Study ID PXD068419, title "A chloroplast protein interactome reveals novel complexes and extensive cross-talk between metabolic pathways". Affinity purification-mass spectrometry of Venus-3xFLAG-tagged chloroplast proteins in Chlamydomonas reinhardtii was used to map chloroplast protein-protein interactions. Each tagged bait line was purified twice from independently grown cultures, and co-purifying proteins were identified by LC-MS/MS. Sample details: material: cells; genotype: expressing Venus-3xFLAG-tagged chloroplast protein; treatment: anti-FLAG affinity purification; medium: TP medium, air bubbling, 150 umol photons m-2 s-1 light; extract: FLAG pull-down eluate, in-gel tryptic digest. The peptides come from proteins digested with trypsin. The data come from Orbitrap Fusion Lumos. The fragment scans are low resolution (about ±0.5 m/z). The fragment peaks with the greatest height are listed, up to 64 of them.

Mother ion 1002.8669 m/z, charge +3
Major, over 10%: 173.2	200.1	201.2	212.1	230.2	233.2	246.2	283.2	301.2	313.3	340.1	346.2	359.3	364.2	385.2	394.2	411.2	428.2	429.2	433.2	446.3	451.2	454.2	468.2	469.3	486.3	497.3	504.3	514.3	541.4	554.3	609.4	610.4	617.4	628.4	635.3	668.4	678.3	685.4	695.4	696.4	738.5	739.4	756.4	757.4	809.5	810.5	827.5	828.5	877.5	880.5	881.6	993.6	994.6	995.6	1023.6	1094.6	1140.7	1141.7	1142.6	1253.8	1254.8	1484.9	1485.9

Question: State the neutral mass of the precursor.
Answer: Subtract 1.00728 from the m/z and multiply the result by 3: 3005.579 Da.

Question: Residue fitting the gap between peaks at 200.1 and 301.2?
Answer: The spacing of 101.1 matches threonine (T), whose residue mass is 101.0.

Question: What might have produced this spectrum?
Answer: AGATQGPLPSKDLSGAAGSSLFLAAEYSIVK - confident, 99%

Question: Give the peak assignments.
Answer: {"b3+": 200.1, "y2+": 246.2, "b4-H2O+": 283.2, "b4+": 301.2, "y3+": 359.3, "b5-H2O+": 411.2, "b5+": 429.2, "y4+": 446.3, "b6-H2O+": 468.2, "b6+": 486.3, "y9++": 497.3, "y5+": 609.4, "y5+ isotope": 610.4, "a8+": 668.4, "b8-H2O+": 678.3, "b8+": 696.4, "y6+": 738.5, "y6+ isotope": 739.4, "y7+": 809.5, "y7+ isotope": 810.5, "y8+ or b10+": 880.5, "y9+": 993.6, "y9+ isotope": 994.6, "y10+": 1140.7, "y10+ isotope": 1141.7, "y11+": 1253.8, "y14+": 1484.9, "y14+ isotope": 1485.9}

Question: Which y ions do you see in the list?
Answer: y2, y3, y4, y5, y6, y7, y9, y10, y11 and y14.

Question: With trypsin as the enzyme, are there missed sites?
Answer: missed=1; after K11.

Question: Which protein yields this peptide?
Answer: Pherophorin domain-containing protein (CHLRE_06g258800v5, A0A2K3DMI5), residues 233 to 263; it is shared, with other genes numbering 1.

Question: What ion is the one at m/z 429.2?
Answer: m/z: 429.2 | Ion: b5+ | Description: the first 5 residues (AGATQ), charge 1+